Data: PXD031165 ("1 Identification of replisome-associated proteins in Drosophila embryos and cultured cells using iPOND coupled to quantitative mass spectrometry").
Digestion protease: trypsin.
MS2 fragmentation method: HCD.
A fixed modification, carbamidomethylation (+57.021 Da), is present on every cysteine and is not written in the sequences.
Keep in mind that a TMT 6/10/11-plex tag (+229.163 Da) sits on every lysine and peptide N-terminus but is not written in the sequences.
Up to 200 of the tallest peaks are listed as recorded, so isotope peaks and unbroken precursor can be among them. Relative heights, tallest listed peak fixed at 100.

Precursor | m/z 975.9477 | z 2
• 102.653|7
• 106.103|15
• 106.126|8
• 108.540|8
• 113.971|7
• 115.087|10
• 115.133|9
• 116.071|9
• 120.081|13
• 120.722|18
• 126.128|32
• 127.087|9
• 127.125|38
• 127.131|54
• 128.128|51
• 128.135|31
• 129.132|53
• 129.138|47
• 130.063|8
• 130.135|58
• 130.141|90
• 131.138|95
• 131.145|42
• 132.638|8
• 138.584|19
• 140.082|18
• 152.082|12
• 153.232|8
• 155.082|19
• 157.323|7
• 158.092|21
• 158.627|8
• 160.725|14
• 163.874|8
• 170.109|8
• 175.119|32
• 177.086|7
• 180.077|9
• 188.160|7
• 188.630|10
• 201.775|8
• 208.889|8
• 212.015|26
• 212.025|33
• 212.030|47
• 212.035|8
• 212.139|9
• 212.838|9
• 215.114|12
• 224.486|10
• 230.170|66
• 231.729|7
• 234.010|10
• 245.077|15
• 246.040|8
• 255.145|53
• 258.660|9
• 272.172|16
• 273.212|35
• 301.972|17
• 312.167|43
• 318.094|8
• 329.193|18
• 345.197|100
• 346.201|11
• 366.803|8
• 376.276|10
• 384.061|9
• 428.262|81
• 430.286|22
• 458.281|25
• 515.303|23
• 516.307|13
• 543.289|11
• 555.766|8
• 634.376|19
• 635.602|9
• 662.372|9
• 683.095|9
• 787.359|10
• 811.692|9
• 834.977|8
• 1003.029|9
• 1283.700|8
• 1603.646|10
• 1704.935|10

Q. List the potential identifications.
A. DLGFGQSDDEDDVGPR, secure

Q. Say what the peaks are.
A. 175.119 (y1 +R); 272.172 (y2 +P); 329.193 (y3 +G); 428.262 (y4 +V); 543.289 (y5 +D); 787.359 (y7 +ED); 345.197 (b1 +D); 458.281 (b2 +L); 515.303 (b3 +G); 662.372 (b4 +F); 158.092 (y1-NH3); 255.145 (y2-NH3); 312.167 (y3-NH3); 430.286 (a2); 634.376 (a4); 318.094 (int. SDD); 120.081 (imm. F); 230.170 (whole tag); 126.128 (reporter); 127.125 (reporter); 127.131 (reporter); 128.128 (reporter); 128.135 (reporter); 129.132 (reporter); 129.138 (reporter); 130.135 (reporter); 130.141 (reporter); 131.138 (reporter); 131.145 (reporter); 346.201 (b1 isotope); 516.307 (b3 isotope)

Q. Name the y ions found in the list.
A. y1, y2, y3, y4, y5 and y7.

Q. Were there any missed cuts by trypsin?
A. None were missed.